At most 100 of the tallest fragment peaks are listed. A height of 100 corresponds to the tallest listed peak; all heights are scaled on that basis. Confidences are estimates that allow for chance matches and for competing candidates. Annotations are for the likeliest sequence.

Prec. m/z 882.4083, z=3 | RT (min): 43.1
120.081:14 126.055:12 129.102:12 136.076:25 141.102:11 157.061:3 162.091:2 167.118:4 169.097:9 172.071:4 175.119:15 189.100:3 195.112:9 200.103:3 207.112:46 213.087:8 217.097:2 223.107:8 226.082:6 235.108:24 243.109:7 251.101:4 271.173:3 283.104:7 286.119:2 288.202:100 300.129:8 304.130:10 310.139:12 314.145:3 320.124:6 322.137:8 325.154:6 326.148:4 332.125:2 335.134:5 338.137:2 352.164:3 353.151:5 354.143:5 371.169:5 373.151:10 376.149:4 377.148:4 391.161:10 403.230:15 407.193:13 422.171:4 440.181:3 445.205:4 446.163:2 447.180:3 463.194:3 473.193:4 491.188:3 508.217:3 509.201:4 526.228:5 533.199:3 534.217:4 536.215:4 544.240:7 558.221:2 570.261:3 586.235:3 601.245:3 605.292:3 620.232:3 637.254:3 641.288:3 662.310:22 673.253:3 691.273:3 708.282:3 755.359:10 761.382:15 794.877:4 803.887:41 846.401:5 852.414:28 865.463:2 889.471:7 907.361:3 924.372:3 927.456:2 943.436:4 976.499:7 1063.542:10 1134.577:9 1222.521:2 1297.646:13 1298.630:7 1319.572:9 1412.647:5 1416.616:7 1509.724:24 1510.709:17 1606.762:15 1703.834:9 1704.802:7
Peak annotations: [(120.081, "F immonium"), (136.076, "Y immonium"), (141.102, "int AP-CO"), (167.118, "int PP-CO"), (169.097, "int AP"), (172.071, "int GN"), (175.119, "y1"), (195.112, "int PP"), (200.103, "int QA"), (207.112, "a2"), (213.087, "int PD"), (217.097, "b2-H2O"), (223.107, "int SY-CO"), (235.108, "b2"), (243.109, "int NQ"), (251.101, "int SY"), (271.173, "y2-NH3"), (288.202, "y2"), (300.129, "int GNQ"), (304.130, "b3-H2O"), (310.139, "int PPD"), (314.145, "int NQA"), (320.124, "int SSY-H2O"), (322.137, "b3"), (335.134, "int YGN"), (338.137, "int SSY"), (371.169, "int GNQA"), (376.149, "int PDY"), (391.161, "b4-H2O"), (403.230, "y3"), (407.193, "int PPPD"), (463.194, "int YGNQ"), (534.217, "int PDYAS"), (544.240, "int PPDYA"), (605.292, "y5"), (641.288, "int PPPDYA"), (662.310, "y6"), (755.359, "y14++"), (761.382, "y7"), (794.877, "y15-H2O++"), (803.887, "y15++"), (852.414, "y16++"), (889.471, "y8"), (924.372, "b9-H2O"), (943.436, "y18-NH3++"), (976.499, "y9"), (1063.542, "y10"), (1134.577, "y11"), (1297.646, "y12"), (1412.647, "y13"), (1509.724, "y14"), (1606.762, "y15"), (1703.834, "y16")]
Likeliest peptide: SFSSYGNQAPPPDYASSKVGSDDLR
Estimated confidence: 0.99
PTMs: none; Chemical formula: C114H169N31O42; Matched intensity: 75%; Bonds covered: 17 of 24; Measured neutral mass: 2644.203 Da

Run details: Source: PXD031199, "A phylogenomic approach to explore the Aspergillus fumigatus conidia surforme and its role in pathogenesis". Recorded for this sample: material: conidial surface peptides (trypsin shaving); medium: potato dextrose agar. enzyme=trypsin. What were the spectra measured on? Q Exactive HF.